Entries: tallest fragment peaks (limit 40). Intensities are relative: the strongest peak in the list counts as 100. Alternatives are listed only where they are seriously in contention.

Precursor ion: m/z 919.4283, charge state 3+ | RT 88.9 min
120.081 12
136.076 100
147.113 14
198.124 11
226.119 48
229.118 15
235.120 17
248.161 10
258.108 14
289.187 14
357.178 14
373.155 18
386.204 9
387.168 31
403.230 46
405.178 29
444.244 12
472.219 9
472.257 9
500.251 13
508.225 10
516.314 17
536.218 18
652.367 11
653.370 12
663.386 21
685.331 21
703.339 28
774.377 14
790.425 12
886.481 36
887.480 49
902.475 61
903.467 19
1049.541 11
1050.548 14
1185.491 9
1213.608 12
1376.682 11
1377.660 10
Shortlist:
1. LDQPQM[Oxidation]YPQYTYYYPHYLQTK (high)
Chemical formula: C130H178N28O37S | Calculated monoisotopic mass: 2755.2628 Da | Precursor mass error: +0.1 ppm | Share of listed intensity explained: 31% | Bonds covered: 7 of 20 | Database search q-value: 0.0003 | Protein: RNA-binding motif, single-stranded-interacting protein 3 (RBMS3, Q6XE24) | Residues: 5-25 | Neutral mass: 2755.263 Da
Explained peaks:
136.076  imm Y
147.113  y1
229.118  b2
248.161  y2
357.178  b3
373.155  internal PQM[Oxidation]
536.218  internal PQM[Oxidation]Y
652.367  y5
886.481  y7
1049.541  y8
1050.548  y8 isotope

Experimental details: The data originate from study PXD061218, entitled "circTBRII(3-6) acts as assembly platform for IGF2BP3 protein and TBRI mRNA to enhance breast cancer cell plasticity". The sample under study is from Homo sapiens. Recorded for this sample: strain: MDA-MB-231; material: cell lysate; extract: RNA pull-down with biotinylated antisense probe, on-bead tryptic digest. The protease used was trypsin. Which instrument and fragmentation? Orbitrap Exploris 480 and HCD.